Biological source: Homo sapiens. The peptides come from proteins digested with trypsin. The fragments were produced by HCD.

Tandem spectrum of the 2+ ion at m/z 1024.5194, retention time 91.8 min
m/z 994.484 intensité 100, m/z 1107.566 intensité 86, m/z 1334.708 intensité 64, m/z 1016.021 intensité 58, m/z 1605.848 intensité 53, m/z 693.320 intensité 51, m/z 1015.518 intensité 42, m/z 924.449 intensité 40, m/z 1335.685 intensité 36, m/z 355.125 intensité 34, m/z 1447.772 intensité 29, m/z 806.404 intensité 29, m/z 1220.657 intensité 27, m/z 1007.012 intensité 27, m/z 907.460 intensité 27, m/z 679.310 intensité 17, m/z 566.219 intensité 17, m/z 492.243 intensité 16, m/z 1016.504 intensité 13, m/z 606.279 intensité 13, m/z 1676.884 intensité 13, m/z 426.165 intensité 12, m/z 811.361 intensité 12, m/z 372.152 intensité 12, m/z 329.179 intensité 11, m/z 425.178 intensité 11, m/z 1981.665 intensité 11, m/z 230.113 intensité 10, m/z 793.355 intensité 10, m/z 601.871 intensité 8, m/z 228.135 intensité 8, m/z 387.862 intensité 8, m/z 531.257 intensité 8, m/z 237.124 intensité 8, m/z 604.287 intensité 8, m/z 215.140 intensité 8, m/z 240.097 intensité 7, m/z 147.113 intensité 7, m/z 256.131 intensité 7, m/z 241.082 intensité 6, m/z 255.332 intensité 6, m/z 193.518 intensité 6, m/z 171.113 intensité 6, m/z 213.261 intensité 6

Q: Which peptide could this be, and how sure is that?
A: QENAGTLNILSTLSNGNSSK, almost certain, 99%

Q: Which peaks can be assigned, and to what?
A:
147.113 y1
215.140 int. TL
228.135 int. LN
230.113 a2
240.097 b2-H2O
241.082 b2-NH3
355.125 b3-NH3
372.152 b3
425.178 b4-H2O
426.165 b4-NH3
492.243 y5
606.279 y6
693.320 y7
806.404 y8
811.361 b8-NH3
907.460 y9
924.449 b9-NH3
994.484 y10
1015.518 prec-H2O++
1016.021 prec-H2O++ iso1
1107.566 y11
1220.657 y12
1334.708 y13
1447.772 y14
1605.848 y16
1676.884 y17

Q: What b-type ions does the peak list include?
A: b3.